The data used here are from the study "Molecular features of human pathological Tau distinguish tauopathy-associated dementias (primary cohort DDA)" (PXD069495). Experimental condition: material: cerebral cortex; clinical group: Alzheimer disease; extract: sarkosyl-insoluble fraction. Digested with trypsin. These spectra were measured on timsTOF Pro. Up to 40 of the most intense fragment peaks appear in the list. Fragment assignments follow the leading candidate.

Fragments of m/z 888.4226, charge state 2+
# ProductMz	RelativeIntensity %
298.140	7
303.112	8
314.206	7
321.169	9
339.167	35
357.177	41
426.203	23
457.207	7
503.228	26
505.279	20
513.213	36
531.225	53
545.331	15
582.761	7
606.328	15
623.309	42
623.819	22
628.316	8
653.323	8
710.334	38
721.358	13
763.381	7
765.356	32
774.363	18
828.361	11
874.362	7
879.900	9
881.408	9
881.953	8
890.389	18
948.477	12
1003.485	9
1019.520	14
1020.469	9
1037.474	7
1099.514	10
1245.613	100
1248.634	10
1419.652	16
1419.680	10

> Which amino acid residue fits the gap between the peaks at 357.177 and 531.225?
A difference of 174.048 is observed; it matches cysteine (C) with propionamide, residue mass 174.046.

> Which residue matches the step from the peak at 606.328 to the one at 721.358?
A difference of 115.030 is observed; it matches aspartate (D), residue mass 115.027.

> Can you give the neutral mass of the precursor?
1774.831 Da; that is (m/z − 1.00728) times 2.

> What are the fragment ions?
1245.613 y11, 531.225 b4, 623.309 y11 2+, 357.177 b3, 710.334 y12 2+, 513.213 b4-H2O, 339.167 b3-H2O, 765.356 y13-H2O 2+, 503.228 a4, 505.279 y4, 774.363 y13 2+, 1419.652 y12, 606.328 y5, 1019.520 y9, 721.358 y6, 948.477 y8, 828.361 b7, 879.900 p-NH3 2+, 303.112 internal QC[+71.0371], 298.140 internal PEA, 1037.474 b9-H2O

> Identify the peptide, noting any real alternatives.
EVQC[+71.0371]PEANIDTALC[+71.0371]K, confident, 99%

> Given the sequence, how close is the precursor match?
theoretical_mz=888.4188; error=+4.3 ppm.